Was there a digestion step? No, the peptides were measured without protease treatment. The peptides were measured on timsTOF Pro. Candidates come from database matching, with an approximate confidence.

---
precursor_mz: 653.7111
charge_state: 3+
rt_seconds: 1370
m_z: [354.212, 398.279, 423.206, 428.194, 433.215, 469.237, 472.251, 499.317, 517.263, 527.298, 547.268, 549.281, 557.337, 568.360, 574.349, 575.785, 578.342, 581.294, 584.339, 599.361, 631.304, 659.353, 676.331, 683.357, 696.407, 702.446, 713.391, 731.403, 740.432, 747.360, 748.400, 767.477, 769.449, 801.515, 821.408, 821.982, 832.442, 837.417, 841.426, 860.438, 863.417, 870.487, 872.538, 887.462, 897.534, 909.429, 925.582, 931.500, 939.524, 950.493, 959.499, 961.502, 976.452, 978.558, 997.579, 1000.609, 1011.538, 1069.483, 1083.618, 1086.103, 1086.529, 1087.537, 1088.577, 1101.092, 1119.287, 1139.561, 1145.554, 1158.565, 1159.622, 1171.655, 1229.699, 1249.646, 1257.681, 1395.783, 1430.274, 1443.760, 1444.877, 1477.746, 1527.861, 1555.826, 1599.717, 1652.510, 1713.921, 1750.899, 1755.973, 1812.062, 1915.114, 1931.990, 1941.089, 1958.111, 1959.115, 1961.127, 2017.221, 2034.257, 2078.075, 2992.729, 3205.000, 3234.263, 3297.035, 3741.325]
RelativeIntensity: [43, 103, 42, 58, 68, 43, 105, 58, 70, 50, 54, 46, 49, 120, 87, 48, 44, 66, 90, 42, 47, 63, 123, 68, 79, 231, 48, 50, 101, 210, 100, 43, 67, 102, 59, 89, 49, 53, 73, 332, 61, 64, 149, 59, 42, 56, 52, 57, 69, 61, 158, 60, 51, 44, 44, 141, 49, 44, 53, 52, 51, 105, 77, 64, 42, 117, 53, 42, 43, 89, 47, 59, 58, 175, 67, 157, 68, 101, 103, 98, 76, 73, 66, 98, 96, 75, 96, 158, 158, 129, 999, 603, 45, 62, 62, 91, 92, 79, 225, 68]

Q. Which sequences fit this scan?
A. FGIDKDAIVQAVKGLVTKG
Estimated probability: 99%

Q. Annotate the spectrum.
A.
- 574.35: y6
- 702.45: y7
- 801.52: y8
- 872.54: y9
- 1000.61: y10
- 1812.06: y18
- 433.22: b4
- 676.33: b6
- 747.36: b7
- 860.44: b8
- 959.50: b9
- 1257.68: b12
- 1755.97: b17
- 499.32: y5-H2O
- 557.34: y6-NH3
- 897.53: y18-H2O++
- 713.39: b14-NH3++
- 769.45: b15-H2O++
- 1959.12: parent

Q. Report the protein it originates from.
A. Transketolase (Tkt, P40142), residues 605 to 623.